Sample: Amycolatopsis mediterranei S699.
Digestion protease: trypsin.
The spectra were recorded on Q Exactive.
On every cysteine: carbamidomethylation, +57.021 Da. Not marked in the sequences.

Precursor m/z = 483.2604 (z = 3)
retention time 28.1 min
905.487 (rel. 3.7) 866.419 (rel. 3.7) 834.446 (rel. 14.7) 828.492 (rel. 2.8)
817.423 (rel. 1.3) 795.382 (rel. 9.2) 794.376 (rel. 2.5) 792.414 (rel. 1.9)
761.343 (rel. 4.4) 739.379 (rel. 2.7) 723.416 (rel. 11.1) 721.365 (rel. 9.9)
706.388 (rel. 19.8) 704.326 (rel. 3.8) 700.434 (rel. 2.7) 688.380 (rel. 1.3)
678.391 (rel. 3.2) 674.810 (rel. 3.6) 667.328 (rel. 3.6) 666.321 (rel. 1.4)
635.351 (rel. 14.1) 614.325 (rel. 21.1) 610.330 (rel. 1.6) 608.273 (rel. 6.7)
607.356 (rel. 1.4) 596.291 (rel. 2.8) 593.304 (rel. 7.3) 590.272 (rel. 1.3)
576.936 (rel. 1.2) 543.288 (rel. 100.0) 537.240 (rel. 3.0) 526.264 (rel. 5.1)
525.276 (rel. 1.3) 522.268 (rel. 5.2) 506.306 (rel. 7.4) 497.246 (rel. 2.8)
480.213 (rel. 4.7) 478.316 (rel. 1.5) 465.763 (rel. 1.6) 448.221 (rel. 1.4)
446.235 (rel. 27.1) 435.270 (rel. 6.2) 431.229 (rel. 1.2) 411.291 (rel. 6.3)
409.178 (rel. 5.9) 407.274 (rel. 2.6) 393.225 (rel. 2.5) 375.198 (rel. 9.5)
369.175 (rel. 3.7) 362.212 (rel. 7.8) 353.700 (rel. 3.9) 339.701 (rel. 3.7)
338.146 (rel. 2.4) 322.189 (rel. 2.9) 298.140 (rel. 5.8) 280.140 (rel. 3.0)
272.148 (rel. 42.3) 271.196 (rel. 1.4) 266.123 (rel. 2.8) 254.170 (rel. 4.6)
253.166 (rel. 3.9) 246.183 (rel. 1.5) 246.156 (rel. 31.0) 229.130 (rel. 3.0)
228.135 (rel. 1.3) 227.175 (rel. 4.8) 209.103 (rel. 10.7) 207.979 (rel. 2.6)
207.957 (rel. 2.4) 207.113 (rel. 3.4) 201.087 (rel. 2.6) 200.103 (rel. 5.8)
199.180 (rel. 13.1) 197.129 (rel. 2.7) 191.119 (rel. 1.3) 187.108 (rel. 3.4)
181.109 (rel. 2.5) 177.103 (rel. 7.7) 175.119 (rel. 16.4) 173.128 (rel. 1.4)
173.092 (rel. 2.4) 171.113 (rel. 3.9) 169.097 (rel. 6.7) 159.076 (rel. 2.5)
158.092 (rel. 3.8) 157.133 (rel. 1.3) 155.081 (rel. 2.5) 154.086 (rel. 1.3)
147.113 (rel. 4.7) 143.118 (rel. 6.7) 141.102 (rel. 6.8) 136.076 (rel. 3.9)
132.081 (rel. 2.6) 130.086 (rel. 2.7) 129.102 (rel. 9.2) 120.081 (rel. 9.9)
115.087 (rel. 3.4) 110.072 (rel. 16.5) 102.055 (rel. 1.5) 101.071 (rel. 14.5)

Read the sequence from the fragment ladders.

With a charge of 3+, the precursor at m/z 483.2604 amounts to 1446.759 Da as a neutral molecule.

The y ladder begins at 19.018 (water plus a proton) and is read from the C-terminus:
y1 175.119: +156.101 = R
y2 246.156: +71.037 = A
y3 375.198: +129.042 = E
y4 446.235: +71.037 = A
y5 543.288: +97.053 = P
y6 614.325: +71.037 = A
Taking the last y ion from MH+ leaves 833.44 = an unassigned stretch

b-ion ladder, read starting at the N-terminus, from a single proton (1.007):
b2 227.175: +226.168 = possibly L/I + L/I
b4 435.270: +208.095 = tentatively A + H, order unknown
b5 506.306: +71.036 = A
b6 635.351: +129.045 = E
b7 706.388: +71.037 = A
b8 834.446: +128.058 = Q
b9 905.487: +71.041 = A

Putting the steps together: <226.168><208.095>AEAQAPAEAR. This is not a full sequence.

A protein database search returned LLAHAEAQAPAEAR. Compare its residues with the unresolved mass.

226.168 Da is LL, whose residues add up to 226.168.
208.095 Da is AH, whose residues add up to 208.096.
The whole peptide comes to 1446.758 Da, against 1446.759 measured.

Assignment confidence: 99%
Assignments:
- Q immonium, 101.071
- E immonium, 102.055
- H immonium, 110.072
- int AP-CO, 141.102
- y_1-NH3, 158.092
- int AP, 169.097
- int AE-CO, 173.092
- y_1, 175.119
- int AH-CO, 181.109
- a_2, 199.180
- int AQ, 200.103
- int AE, 201.087
- int AH, 209.103
- b_2, 227.175
- y_2-NH3, 229.130
- y_2, 246.156
- y_5++, 272.148
- int AHA, 280.140
- int PAE, 298.140
- int LAH, 322.189
- int HAE, 338.146
- b_7++, 353.700
- int APAE, 369.175
- y_3, 375.198
- int LAHA, 393.225
- a_4, 407.274
- b_4, 435.270
- y_4, 446.235
- a_5, 478.316
- b_5, 506.306
- y_5-H2O, 525.276
- y_5-NH3, 526.264
- y_5, 543.288
- b_12-NH3++, 593.304
- a_6, 607.356
- y_6, 614.325
- b_6, 635.351
- a_7, 678.391
- b_7-H2O, 688.380
- b_7, 706.388
- b_8-NH3, 817.423
- b_8, 834.446
- b_9, 905.487